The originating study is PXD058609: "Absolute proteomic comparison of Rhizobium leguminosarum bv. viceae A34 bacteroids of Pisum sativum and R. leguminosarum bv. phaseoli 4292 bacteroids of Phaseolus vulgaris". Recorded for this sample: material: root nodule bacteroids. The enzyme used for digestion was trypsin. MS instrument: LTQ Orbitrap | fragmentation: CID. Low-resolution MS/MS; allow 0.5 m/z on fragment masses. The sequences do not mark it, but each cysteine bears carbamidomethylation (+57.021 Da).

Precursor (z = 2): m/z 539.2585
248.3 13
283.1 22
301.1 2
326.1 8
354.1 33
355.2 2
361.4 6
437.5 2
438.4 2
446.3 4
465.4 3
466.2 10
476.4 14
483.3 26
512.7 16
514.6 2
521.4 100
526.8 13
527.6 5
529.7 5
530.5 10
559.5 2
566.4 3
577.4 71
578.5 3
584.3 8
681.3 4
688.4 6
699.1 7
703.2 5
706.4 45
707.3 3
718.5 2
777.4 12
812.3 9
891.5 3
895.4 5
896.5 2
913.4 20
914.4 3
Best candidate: EGNAETDLTK
Reliability: near certain
Modifications: none
Intensity explained: 61%
Backbone bonds with an ion: 7 of 9
Protein: Peptide ABC transporter substrate-binding protein (E0H31_16480, A0A8G2IYM4)
Position in protein: 463-472
Species: Rhizobium leguminosarum
Neutral mass: 1076.502 Da
Marked peaks: y2 at 248.3 | b3-H2O at 283.1 | b3 at 301.1 | y6^2 or b4-H2O at 354.1 | y3 at 361.4 | y8^2 at 446.3 | y4 at 476.4 | b5-H2O at 483.3 | precursor-H2O^2 at 530.5 | y5-H2O at 559.5 | y5 at 577.4 | y5+i at 578.5 | b6-H2O at 584.3 | y6-H2O at 688.4 | y6 at 706.4 | y6+i at 707.3 | y7 at 777.4 | b8-H2O at 812.3 | y8 at 891.5 | b9-H2O at 913.4